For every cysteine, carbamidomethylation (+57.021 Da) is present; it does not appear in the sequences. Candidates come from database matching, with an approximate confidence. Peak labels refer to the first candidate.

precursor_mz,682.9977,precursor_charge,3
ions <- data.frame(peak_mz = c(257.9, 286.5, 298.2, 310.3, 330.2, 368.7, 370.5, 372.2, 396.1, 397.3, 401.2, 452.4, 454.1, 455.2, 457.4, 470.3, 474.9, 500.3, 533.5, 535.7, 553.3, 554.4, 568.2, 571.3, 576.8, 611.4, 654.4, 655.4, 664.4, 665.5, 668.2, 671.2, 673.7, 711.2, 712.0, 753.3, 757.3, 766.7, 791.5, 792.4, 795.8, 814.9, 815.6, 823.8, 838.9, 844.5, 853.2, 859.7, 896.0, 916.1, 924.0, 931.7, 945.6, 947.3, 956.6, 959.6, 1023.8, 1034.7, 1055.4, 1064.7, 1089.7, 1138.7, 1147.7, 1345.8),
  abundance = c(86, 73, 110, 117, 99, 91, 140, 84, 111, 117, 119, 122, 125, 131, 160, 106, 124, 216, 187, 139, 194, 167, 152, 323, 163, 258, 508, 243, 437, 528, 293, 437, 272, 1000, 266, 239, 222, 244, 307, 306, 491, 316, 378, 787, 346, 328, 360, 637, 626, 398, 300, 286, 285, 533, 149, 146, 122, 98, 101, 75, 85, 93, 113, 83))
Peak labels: y(4) (500.3), y(5) (571.3), y(5)^2 (286.5), y(8) (959.6), y(15)^2 (823.8), y(16)^2 (859.7), y(17)^2 (916.1), b(3) (330.2), b(4) (401.2), b(13) (1345.8), b(13)^2 (673.7), b(16)^2 (838.9), b(18)^2 (947.3), y(5)-H2O (553.3), b(13)-H2O^2 (664.4), a(5) (470.3)
Top candidate: TDLAPYVGASLEQMAEDTK[+8.0142]
P(correct): 75%
Close rivals: another sequence or form - 25%
Precursor neutral mass: 2045.971 Da

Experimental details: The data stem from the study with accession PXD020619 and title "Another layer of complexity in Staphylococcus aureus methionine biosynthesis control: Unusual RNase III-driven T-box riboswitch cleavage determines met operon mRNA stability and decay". The sample was prepared from Staphylococcus aureus subsp. aureus str. Newman. Recorded for this sample: strain: Newman; material: cells; medium: chemically defined medium without methionine; treatment: methionine addition after methionine deprivation; dose: 10 mM methionine. Proteolysis: trypsin. Low-resolution MS/MS; allow 0.5 m/z on fragment masses.